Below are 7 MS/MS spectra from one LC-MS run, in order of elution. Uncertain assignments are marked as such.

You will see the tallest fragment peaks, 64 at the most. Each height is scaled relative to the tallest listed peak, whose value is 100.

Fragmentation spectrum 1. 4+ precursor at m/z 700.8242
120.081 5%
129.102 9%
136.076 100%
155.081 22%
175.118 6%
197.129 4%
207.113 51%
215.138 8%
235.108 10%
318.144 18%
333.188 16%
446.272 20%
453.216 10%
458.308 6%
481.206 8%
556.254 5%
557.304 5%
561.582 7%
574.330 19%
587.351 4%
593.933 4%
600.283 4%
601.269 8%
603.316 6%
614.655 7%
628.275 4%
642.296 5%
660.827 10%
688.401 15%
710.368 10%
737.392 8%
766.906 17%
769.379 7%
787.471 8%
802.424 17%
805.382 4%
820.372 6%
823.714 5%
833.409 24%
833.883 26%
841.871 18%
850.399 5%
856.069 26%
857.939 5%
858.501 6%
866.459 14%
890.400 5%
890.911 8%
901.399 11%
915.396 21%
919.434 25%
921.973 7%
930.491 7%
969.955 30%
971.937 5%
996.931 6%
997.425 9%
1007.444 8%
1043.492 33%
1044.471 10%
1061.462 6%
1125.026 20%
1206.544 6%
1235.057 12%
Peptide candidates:
1. AYPGYYFTGDGAHRTEGGYYQITGR (secure, 99%)
Calculated monoisotopic mass: 2799.2677 Da | Error: -0.0 ppm
Ions assigned:
120.081 5% immonium F
129.102 9% none
136.076 100% immonium Y
155.081 22% int(PG)
175.118 6% y1+
197.129 4% int(IT-H2O)
207.113 51% a2+
215.138 8% int(IT)
235.108 10% b2+
318.144 18% int(YPG)
333.188 16% y3+
446.272 20% y4+
453.216 10% none
458.308 6% none
481.206 8% int(YPGY)
556.254 5% none
557.304 5% y5-NH3+
561.582 7% none
574.330 19% y5+
587.351 4% none
593.933 4% none
600.283 4% none
601.269 8% none
603.316 6% none
614.655 7% none
628.275 4% int(PGYYF)
642.296 5% y23++++
660.827 10% none
688.401 15% none
710.368 10% none
737.392 8% y6+
766.906 17% none
769.379 7% y13++
787.471 8% none
802.424 17% none
805.382 4% none
820.372 6% b15-H2O++
823.714 5% y22+++
833.409 24% y15++
833.883 26% none
841.871 18% none
850.399 5% none
856.069 26% y23+++
857.939 5% none
858.501 6% none
866.459 14% none
890.400 5% none
890.911 8% y16++
901.399 11% none
915.396 21% none
919.434 25% y17++
921.973 7% none
930.491 7% none
969.955 30% y18++
971.937 5% none
996.931 6% none
997.425 9% none
1007.444 8% none
1043.492 33% y19++
1044.471 10% none
1061.462 6% none
1125.026 20% y20++
1206.544 6% y21++
1235.057 12% y22++

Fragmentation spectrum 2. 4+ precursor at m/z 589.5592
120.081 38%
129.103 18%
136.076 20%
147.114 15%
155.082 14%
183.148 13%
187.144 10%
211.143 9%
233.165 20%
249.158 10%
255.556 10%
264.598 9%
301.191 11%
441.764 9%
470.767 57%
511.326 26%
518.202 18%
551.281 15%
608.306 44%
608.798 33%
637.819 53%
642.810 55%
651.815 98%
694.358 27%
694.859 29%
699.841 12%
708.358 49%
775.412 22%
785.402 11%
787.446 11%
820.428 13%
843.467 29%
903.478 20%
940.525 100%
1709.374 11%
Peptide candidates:
1. RMDDQRVTVNSLPGFQPIGPK (secure, 99%)
Calculated monoisotopic mass: 2354.2165 Da | Error: -3.7 ppm
Ions assigned:
120.081 38% immonium F
129.103 18% y1-H2O+
136.076 20% none
147.114 15% y1+
155.082 14% int(PG)
183.148 13% int(LP-CO)
187.144 10% none
211.143 9% int(LP)
233.165 20% none
249.158 10% none
255.556 10% none
264.598 9% none
301.191 11% y3+
441.764 9% none
470.767 57% y9++
511.326 26% y5+
518.202 18% b4+
551.281 15% b9++
608.306 44% b10++
608.798 33% none
637.819 53% none
642.810 55% b11-H2O++
651.815 98% b11++
694.358 27% none
694.859 29% none
699.841 12% b12-NH3++
708.358 49% b12++
775.412 22% none
785.402 11% b14++
787.446 11% none
820.428 13% none
843.467 29% y8+
903.478 20% none
940.525 100% y9+
1709.374 11% none

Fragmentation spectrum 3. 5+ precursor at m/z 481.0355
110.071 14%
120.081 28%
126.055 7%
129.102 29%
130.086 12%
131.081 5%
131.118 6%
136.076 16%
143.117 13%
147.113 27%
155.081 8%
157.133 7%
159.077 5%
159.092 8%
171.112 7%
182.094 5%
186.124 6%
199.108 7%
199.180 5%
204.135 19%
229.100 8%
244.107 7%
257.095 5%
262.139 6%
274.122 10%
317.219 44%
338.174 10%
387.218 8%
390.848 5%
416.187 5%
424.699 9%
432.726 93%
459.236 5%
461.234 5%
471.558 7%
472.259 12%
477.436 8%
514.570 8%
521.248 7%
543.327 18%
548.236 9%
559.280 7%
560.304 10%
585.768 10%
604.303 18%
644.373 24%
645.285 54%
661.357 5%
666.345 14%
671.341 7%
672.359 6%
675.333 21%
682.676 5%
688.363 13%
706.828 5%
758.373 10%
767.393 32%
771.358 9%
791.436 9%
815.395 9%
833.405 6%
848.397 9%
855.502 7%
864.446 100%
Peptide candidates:
1. (pyro)-QASAAENHIHELEEALAGERDK (uncertain, 60%)
2. LC(cam)C(cam)LEKGPNGYGFHLHGEKGK (outside chance, 10%)
3. something else (outside chance, 30%)
Ions assigned (best match):
110.071 14% immonium H
120.081 28% none
126.055 7% none
129.102 29% y1-H2O+
130.086 12% y1-NH3+
131.081 5% none
131.118 6% none
136.076 16% none
143.117 13% none
147.113 27% y1+
155.081 8% a2+
157.133 7% none
159.077 5% none
159.092 8% none
171.112 7% none
182.094 5% none
186.124 6% none
199.108 7% none
199.180 5% none
204.135 19% none
229.100 8% none
244.107 7% none
257.095 5% none
262.139 6% y2+
274.122 10% none
317.219 44% none
338.174 10% y6++
387.218 8% none
390.848 5% none
416.187 5% none
424.699 9% none
432.726 93% none
459.236 5% none
461.234 5% none
471.558 7% none
472.259 12% none
477.436 8% none
514.570 8% none
521.248 7% none
543.327 18% none
548.236 9% none
559.280 7% y10++
560.304 10% none
585.768 10% none
604.303 18% y5+
644.373 24% none
645.285 54% none
661.357 5% none
666.345 14% none
671.341 7% y12-H2O++
672.359 6% none
675.333 21% none
682.676 5% none
688.363 13% none
706.828 5% none
758.373 10% none
767.393 32% none
771.358 9% none
791.436 9% none
815.395 9% none
833.405 6% none
848.397 9% none
855.502 7% none
864.446 100% none

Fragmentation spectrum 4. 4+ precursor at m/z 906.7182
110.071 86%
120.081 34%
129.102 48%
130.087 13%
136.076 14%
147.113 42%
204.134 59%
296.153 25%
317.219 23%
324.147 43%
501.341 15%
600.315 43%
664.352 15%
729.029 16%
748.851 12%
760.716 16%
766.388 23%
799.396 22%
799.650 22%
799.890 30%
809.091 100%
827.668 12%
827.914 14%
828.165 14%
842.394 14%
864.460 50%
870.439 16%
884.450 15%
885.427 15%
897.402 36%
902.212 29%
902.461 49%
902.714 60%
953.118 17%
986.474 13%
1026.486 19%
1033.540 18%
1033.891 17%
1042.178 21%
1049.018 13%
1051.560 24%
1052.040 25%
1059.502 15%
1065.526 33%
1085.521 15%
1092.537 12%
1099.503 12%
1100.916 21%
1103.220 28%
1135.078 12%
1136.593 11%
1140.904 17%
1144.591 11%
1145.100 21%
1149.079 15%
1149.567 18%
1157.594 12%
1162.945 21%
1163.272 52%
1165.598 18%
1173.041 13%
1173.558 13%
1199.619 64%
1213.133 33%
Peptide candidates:
1. HWSDMLANPRRPIAQWHSLKPEEEVDALLGK (probable, 90%)
Calculated monoisotopic mass: 3622.8467 Da | Error: -0.8 ppm
Ions assigned:
110.071 86% immonium H
120.081 34% none
129.102 48% y1-H2O+
130.087 13% y1-NH3+
136.076 14% none
147.113 42% y1+
204.134 59% y2+
296.153 25% a2+
317.219 23% y3+
324.147 43% b2+
501.341 15% y5+
600.315 43% y11++
664.352 15% y12++
729.029 16% none
748.851 12% none
760.716 16% none
766.388 23% b19+++
799.396 22% none
799.650 22% none
799.890 30% none
809.091 100% b20+++
827.668 12% none
827.914 14% none
828.165 14% none
842.394 14% none
864.460 50% none
870.439 16% none
884.450 15% b22+++
885.427 15% none
897.402 36% none
902.212 29% precursor-H2O++++
902.461 49% precursor-NH3++++
902.714 60% precursor-NH3++++ 13C
953.118 17% none
986.474 13% none
1026.486 19% none
1033.540 18% y27+++
1033.891 17% none
1042.178 21% none
1049.018 13% b17++
1051.560 24% none
1052.040 25% none
1059.502 15% none
1065.526 33% b27+++
1085.521 15% y10-NH3+
1092.537 12% b18++
1099.503 12% none
1100.916 21% y29+++
1103.220 28% b28+++
1135.078 12% none
1136.593 11% none
1140.904 17% b29+++
1144.591 11% none
1145.100 21% none
1149.079 15% b19++
1149.567 18% none
1157.594 12% none
1162.945 21% y30+++
1163.272 52% y30+++ 13C
1165.598 18% none
1173.041 13% none
1173.558 13% none
1199.619 64% y11+
1213.133 33% b20++

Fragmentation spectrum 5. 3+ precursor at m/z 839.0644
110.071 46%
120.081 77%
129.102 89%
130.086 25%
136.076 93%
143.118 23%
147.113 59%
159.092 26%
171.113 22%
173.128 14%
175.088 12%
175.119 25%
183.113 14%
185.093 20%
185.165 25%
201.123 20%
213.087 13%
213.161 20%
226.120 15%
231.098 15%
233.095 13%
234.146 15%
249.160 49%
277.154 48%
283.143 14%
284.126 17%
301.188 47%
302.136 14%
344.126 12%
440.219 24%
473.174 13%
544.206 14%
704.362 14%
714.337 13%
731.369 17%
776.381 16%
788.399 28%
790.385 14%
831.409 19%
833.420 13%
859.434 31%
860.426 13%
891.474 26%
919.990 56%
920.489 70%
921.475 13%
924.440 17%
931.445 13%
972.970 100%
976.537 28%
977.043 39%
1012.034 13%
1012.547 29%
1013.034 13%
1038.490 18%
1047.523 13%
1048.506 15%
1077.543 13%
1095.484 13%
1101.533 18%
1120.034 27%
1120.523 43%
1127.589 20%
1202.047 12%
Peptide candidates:
1. IYYMPWTPYRTDTLTEYSSK (probable, 90%)
Calculated monoisotopic mass: 2514.1777 Da | Error: -2.5 ppm
Ions assigned:
110.071 46% none
120.081 77% none
129.102 89% y1-H2O+
130.086 25% y1-NH3+
136.076 93% immonium Y
143.118 23% none
147.113 59% y1+
159.092 26% immonium W
171.113 22% none
173.128 14% none
175.088 12% none
175.119 25% none
183.113 14% none
185.093 20% none
185.165 25% none
201.123 20% none
213.087 13% none
213.161 20% none
226.120 15% none
231.098 15% none
233.095 13% none
234.146 15% y2+
249.160 49% a2+
277.154 48% b2+
283.143 14% none
284.126 17% none
301.188 47% none
302.136 14% none
344.126 12% none
440.219 24% b3+
473.174 13% none
544.206 14% none
704.362 14% none
714.337 13% y6+
731.369 17% none
776.381 16% none
788.399 28% none
790.385 14% none
831.409 19% y14++
833.420 13% none
859.434 31% none
860.426 13% none
891.474 26% none
919.990 56% none
920.489 70% none
921.475 13% none
924.440 17% y15++
931.445 13% none
972.970 100% y16++
976.537 28% none
977.043 39% none
1012.034 13% none
1012.547 29% none
1013.034 13% none
1038.490 18% y17++
1047.523 13% none
1048.506 15% none
1077.543 13% none
1095.484 13% none
1101.533 18% none
1120.034 27% y18++
1120.523 43% none
1127.589 20% none
1202.047 12% none

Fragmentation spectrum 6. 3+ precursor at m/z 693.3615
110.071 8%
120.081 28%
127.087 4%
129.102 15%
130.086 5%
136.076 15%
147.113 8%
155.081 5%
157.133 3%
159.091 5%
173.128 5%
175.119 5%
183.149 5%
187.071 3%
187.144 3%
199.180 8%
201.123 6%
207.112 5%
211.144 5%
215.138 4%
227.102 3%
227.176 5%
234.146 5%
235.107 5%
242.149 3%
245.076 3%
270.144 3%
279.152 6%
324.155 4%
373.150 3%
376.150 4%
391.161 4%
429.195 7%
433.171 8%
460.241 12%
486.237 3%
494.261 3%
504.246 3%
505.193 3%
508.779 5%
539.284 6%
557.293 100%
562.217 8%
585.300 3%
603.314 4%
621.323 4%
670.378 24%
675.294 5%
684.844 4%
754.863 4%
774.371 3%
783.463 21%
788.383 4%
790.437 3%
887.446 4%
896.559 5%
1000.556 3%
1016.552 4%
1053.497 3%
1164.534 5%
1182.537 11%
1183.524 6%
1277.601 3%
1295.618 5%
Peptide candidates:
1. FSSSIVGPYDEIILPPESK (secure, 99%)
Calculated monoisotopic mass: 2077.0619 Da | Error: +0.4 ppm
Ions assigned:
110.071 8% none
120.081 28% immonium F
127.087 4% int(GP-CO)
129.102 15% y1-H2O+
130.086 5% y1-NH3+
136.076 15% immonium Y
147.113 8% y1+
155.081 5% int(GP)
157.133 3% none
159.091 5% none
173.128 5% int(SI-CO)
175.119 5% none
183.149 5% int(LP-CO)
187.071 3% none
187.144 3% none
199.180 8% int(II-CO)
201.123 6% int(SI)
207.112 5% a2+
211.144 5% int(LP)
215.138 4% none
227.102 3% int(PE)
227.176 5% int(II)
234.146 5% y2+
235.107 5% b2+
242.149 3% none
245.076 3% int(DE)
270.144 3% y5-H2O++
279.152 6% y5++
324.155 4% int(PPE)
373.150 3% none
376.150 4% int(PYD)
391.161 4% b4-H2O+
429.195 7% none
433.171 8% int(GPYD)
460.241 12% y4+
486.237 3% none
494.261 3% none
504.246 3% b5-H2O+
505.193 3% int(PYDE)
508.779 5% none
539.284 6% y5-H2O+
557.293 100% y5+
562.217 8% none
585.300 3% none
603.314 4% b6-H2O+
621.323 4% b6+
670.378 24% y6+
675.294 5% none
684.844 4% none
754.863 4% none
774.371 3% none
783.463 21% y7+
788.383 4% none
790.437 3% none
887.446 4% none
896.559 5% y8+
1000.556 3% none
1016.552 4% none
1053.497 3% b10+
1164.534 5% b11-H2O+
1182.537 11% b11+
1183.524 6% none
1277.601 3% b12-H2O+
1295.618 5% b12+

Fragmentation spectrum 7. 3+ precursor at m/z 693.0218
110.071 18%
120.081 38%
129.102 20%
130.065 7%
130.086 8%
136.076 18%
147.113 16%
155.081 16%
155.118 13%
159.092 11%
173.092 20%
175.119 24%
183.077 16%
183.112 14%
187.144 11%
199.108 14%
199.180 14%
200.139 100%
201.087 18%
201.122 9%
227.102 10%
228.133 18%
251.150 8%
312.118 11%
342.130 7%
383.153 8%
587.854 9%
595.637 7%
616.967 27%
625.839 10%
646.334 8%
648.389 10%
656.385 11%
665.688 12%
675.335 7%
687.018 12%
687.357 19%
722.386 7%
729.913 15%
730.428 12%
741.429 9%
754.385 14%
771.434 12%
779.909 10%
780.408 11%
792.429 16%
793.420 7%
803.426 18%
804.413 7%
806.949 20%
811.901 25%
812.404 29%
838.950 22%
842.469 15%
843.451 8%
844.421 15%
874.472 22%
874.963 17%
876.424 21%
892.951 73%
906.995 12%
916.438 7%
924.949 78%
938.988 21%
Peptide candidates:
1. EAEAAM(ox)FHRLLFEELVR (secure, 99%)
Calculated monoisotopic mass: 2076.0462 Da | Error: -1.3 ppm
Ions assigned:
110.071 18% immonium H
120.081 38% immonium F
129.102 20% none
130.065 7% none
130.086 8% none
136.076 18% none
147.113 16% none
155.081 16% none
155.118 13% none
159.092 11% none
173.092 20% a2+
175.119 24% y1+
183.077 16% b2-H2O+
183.112 14% none
187.144 11% none
199.108 14% none
199.180 14% none
200.139 100% none
201.087 18% b2+
201.122 9% none
227.102 10% none
228.133 18% none
251.150 8% none
312.118 11% b3-H2O+
342.130 7% none
383.153 8% b4-H2O+
587.854 9% y9++
595.637 7% none
616.967 27% none
625.839 10% none
646.334 8% none
648.389 10% none
656.385 11% y10++
665.688 12% none
675.335 7% none
687.018 12% precursor-H2O+++
687.357 19% precursor-NH3+++
722.386 7% none
729.913 15% y11++
730.428 12% none
741.429 9% none
754.385 14% none
771.434 12% y12-CH4SO++
779.909 10% none
780.408 11% none
792.429 16% y6+
793.420 7% none
803.426 18% y12++
804.413 7% none
806.949 20% y13-CH4SO++
811.901 25% none
812.404 29% none
838.950 22% y13++
842.469 15% y14-CH4SO++
843.451 8% none
844.421 15% none
874.472 22% y14++
874.963 17% none
876.424 21% none
892.951 73% none
906.995 12% y15-CH4SO++
916.438 7% none
924.949 78% none
938.988 21% y15++

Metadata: The study's record names Homo sapiens and Mus musculus. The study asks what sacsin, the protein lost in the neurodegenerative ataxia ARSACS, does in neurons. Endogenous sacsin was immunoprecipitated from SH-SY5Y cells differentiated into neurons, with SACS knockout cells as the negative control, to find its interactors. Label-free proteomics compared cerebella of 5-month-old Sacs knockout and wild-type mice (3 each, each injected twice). Sample conditions: strain: C57BL/6; material: cerebellum; genotype: Sacs knockout; extract: whole tissue lysate (8 M urea); method: Orbitrap Exploris 480. Proteins were proteolysed with trypsin. Fragmentation was done with HCD.